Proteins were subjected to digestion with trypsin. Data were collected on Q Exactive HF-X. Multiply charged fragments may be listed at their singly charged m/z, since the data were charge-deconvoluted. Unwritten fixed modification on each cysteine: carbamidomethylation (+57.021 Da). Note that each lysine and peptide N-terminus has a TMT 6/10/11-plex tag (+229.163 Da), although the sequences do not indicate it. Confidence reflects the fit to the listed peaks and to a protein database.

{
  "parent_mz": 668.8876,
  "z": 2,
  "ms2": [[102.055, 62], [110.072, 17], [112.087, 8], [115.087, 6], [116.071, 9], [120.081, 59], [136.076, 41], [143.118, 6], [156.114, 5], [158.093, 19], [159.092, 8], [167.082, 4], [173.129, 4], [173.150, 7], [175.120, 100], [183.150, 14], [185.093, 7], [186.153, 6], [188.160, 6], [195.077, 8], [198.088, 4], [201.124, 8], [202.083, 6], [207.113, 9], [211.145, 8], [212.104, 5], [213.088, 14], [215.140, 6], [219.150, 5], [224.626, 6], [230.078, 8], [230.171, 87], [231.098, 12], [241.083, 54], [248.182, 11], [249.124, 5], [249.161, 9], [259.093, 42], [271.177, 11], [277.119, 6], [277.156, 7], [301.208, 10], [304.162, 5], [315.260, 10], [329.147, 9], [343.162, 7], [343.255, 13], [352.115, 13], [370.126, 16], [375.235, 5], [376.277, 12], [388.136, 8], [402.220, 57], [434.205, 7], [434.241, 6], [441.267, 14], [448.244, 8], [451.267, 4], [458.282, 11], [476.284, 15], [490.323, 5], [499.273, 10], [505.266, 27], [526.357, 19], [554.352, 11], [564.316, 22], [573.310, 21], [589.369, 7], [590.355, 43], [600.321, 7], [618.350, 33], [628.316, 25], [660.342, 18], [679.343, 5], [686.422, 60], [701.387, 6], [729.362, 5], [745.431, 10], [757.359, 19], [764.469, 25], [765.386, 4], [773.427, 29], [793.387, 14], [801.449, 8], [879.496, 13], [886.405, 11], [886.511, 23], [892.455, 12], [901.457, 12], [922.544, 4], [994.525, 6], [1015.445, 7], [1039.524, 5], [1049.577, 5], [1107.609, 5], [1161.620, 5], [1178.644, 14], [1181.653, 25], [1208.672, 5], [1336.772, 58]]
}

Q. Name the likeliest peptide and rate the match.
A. LDDSLLYLR
Estimated confidence: 99%
Could also be: none

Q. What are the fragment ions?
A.
m/z 175.120: y1 +R
m/z 451.267: y3 +YL
m/z 764.469: y6 +SLL
m/z 879.496: y7 +D
m/z 994.525: y8 +D
m/z 343.255: b1 +L
m/z 458.282: b2 +D
m/z 573.310: b3 +D
m/z 660.342: b4 +S
m/z 773.427: b5 +L
m/z 886.511: b6 +L
m/z 1049.577: b7 +Y
m/z 158.093: y1-17
m/z 271.177: y2-17
m/z 434.241: y3-17
m/z 315.260: a1
m/z 745.431: a5
m/z 1336.772: prec
m/z 112.087: Imm-R-17
m/z 136.076: Imm-Y
m/z 230.171: whole tag

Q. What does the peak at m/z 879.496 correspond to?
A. The identity of the m/z 879.496 peak is y7: the last 7 residues (DSLLYLR), charge 1+.

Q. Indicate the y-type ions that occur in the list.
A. y1, y3, y6, y7 and y8.

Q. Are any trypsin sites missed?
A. Count: 0.